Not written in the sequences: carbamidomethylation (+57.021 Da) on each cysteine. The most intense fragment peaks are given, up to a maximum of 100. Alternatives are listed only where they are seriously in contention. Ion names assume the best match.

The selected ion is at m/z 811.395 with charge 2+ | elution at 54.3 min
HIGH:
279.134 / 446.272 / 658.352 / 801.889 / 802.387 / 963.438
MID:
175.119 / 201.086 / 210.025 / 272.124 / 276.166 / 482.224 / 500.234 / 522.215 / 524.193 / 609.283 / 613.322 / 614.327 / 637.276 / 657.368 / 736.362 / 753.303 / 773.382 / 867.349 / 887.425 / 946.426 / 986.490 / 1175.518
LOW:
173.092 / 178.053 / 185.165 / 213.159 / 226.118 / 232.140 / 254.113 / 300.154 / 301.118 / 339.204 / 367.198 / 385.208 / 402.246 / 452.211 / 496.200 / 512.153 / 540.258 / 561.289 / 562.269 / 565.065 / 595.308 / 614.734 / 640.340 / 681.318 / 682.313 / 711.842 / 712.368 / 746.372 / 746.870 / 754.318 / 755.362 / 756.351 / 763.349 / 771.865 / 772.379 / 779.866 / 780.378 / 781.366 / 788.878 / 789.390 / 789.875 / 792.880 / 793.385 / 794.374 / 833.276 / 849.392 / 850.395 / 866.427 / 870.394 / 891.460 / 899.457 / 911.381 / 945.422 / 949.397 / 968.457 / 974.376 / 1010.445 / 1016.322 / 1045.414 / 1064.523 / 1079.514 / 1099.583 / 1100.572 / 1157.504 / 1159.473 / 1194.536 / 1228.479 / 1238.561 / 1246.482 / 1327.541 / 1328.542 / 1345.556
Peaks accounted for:
175.12 → y1
276.17 → y2
446.27 → y4
657.37 → y6
746.87 → y14^2
201.09 → b2
272.12 → b3
385.21 → b4
524.19 → b5
637.28 → b6
850.40 → b8
640.34 → y6-NH3
755.36 → y7-NH3
254.11 → b3-H2O
367.20 → b4-H2O
1159.47 → b11-NH3
173.09 → a2
496.20 → a5
609.28 → a6
802.39 → precursor-H2O^2
Assignment: EAALDIVNDPNGITR + an aluminium ion in place of three protons (+23.958 Da) (site open) (90%)
From protein: C-phycocyanin beta subunit (cpcB, Q54714)

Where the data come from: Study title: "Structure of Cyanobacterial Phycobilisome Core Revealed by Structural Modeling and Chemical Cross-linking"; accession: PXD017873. The sample under study is from Synechocystis sp. PCC 6803 substr. GT-S. The sample: treatment: BS3 chemical cross-linking. Digestion was done with trypsin. The mass spectrometer was Q Exactive HF.